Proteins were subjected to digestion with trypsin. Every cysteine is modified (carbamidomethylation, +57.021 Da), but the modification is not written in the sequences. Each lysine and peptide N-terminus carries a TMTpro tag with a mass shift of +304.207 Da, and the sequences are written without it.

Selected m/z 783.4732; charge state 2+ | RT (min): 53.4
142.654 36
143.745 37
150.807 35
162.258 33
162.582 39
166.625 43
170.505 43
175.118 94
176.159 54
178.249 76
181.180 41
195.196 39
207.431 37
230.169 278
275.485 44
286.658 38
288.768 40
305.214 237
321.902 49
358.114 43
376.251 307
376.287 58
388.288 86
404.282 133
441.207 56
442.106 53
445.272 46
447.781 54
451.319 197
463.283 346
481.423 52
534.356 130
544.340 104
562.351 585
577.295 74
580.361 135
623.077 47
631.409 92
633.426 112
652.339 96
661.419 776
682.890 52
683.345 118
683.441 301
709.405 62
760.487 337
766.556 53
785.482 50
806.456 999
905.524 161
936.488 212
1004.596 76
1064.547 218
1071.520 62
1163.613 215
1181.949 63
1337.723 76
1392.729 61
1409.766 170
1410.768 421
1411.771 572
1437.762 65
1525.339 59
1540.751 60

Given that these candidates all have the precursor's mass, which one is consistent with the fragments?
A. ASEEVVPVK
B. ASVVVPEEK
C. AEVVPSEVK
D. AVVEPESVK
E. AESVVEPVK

Candidate B: ASVVVPEEK. The b and y ions that match come to 3 for A, 11 for B, 2 for C, 2 for D and 2 for E.

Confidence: very strong
Peak assignments: 305.214 whole tag; 376.251 b1; 445.272 b2-H2O; 451.319 y1; 463.283 b2; 534.356 a3; 544.340 b3-H2O; 562.351 b3; 580.361 y2; 633.426 a4; 661.419 b4; 709.405 y3; 760.487 b5; 806.456 y4; 905.524 y5; 1004.596 y6